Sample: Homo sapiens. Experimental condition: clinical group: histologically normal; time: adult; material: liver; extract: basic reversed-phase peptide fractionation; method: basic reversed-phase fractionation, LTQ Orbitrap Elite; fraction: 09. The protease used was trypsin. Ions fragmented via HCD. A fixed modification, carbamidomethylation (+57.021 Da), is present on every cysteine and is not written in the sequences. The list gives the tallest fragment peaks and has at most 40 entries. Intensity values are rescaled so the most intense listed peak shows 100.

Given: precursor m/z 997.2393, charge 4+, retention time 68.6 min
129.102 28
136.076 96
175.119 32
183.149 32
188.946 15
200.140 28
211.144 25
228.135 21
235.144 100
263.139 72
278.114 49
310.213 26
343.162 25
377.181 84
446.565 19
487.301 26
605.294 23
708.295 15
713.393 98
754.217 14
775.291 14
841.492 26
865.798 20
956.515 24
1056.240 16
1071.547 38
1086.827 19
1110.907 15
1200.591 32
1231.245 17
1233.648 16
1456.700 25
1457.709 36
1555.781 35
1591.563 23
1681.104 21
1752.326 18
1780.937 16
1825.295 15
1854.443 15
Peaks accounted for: 175.119 is y1, 487.301 is y5, 713.393 is y7, 841.492 is y8, 956.515 is y9, 1071.547 is y10, 1200.591 is y11, 1456.700 is y13, 1555.781 is y14, 263.139 is b2, 377.181 is b3, 605.294 is b5, 1457.709 is b26^2, 235.144 is a2, 183.149 is int. PL-CO, 200.140 is int. NL-CO, 211.144 is int. PL, 228.135 is int. NL, 278.114 is int. YN, 310.213 is int. PLV, 343.162 is int. NLD, 136.076 is imm(Y)
Match: VYNLDFNPPHVHGIDDVTGEPLVQQEDDKPEAVAAR at M+1
Match confidence: fairly high, 90%
Matched intensity: 75%
Bonds covered: 12 of 35
Organism: Homo sapiens
Order not shown by the fragments: V1-Y2, L4-D5, F6-L22, P30-E31, A32-A35